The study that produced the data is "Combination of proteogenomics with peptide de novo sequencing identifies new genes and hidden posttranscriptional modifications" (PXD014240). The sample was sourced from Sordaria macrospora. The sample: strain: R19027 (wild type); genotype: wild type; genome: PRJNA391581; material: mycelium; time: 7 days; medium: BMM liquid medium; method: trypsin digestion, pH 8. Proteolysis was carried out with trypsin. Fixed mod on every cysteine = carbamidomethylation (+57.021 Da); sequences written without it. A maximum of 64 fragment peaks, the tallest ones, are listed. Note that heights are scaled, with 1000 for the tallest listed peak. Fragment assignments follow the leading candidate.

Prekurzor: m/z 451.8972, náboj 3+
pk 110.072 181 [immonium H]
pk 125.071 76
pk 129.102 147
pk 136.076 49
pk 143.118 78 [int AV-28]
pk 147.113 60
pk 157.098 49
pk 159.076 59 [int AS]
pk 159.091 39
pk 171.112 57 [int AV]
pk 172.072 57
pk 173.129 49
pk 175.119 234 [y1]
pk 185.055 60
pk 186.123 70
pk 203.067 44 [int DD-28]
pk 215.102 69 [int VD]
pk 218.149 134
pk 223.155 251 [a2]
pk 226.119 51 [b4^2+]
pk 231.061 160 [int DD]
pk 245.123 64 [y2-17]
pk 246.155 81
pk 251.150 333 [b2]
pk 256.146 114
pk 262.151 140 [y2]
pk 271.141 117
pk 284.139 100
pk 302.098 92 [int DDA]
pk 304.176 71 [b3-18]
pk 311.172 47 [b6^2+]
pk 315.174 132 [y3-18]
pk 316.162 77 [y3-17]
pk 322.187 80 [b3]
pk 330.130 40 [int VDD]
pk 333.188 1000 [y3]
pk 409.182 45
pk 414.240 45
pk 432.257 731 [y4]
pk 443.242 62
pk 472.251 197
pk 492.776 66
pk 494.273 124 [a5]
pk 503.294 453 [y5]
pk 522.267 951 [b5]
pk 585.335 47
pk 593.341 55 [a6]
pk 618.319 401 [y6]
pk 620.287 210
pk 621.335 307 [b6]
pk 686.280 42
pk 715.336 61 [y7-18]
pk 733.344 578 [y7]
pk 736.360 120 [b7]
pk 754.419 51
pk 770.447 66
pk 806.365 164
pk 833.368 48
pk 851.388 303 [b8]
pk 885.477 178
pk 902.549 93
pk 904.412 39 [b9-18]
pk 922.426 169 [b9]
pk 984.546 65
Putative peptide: HIAEAVDDAVASR
Confidence: very high, 99%
Lower-ranked matches: none
Monoisotopic mass: 1352.6684 Da
Matched intensity: 74%
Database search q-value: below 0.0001
Source protein: Histidine kinase group protein (SMACR_06862, A0A8S8ZS17)
Taxon: Sordaria macrospora
Residues whose order the peaks leave open: H1-I2
Further peaks fit a co-eluting peptide: VGNVVDGKIPEAR, charge 3, m/z 451.92; its peaks: b2 = 157.098, y2 = 246.155, b3 = 271.141, y4 = 472.251, y5 = 585.335, y7 = 770.447, y8 = 885.477, y9 = 984.546